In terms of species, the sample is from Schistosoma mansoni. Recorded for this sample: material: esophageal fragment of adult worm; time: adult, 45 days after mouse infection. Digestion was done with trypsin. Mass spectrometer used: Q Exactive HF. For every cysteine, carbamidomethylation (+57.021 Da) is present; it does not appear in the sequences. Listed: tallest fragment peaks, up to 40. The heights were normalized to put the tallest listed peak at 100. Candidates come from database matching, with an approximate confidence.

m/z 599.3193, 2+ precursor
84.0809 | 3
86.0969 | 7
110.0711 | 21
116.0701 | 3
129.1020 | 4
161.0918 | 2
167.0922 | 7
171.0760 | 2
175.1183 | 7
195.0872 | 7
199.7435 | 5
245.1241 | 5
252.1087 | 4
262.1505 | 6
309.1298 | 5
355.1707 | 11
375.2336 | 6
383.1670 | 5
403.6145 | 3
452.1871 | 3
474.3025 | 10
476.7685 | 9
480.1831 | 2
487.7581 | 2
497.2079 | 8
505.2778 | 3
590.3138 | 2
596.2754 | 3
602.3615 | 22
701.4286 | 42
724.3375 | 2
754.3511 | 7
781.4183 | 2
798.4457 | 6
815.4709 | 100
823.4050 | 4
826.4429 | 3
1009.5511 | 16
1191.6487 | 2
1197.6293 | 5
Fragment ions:
| m/z | ion |
|---|---|
| 815.47 | y(7) |
| 701.43 | y(6) |
| 602.36 | y(5) |
| 110.07 | imm H |
| 1009.55 | y(9) |
| 355.17 | a(4) |
| 474.30 | y(4) |
| 476.77 | y(8)^2 |
| 497.21 | b(5) |
| 86.10 | imm L/I |
| 195.09 | int(GH) |
| 175.12 | y(1) |
| 167.09 | int(GH-28) |
| 375.23 | y(3) |
| 798.45 | y(7)-17 |
| 262.15 | y(2) |
| 1197.63 | prec |
| 309.13 | int(GHN) |
| 383.17 | b(4) |
| 245.12 | y(2)-17 |
| 252.11 | int(HN) |
| 823.41 | b(8) |
| 596.28 | b(6) |
| 505.28 | y(9)^2 |
| 590.31 | prec-18^2 |
| 171.08 | b(2)-18 |
| 724.34 | b(7) |
| 480.18 | b(5)-17 |
| 161.09 | a(2) |
Rank 1: STGHNVQVISR, very strong, 99%
Mods: none
Calculated monoisotopic mass: 1196.6262 Da
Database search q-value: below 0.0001
Neutral mass: 1196.624 Da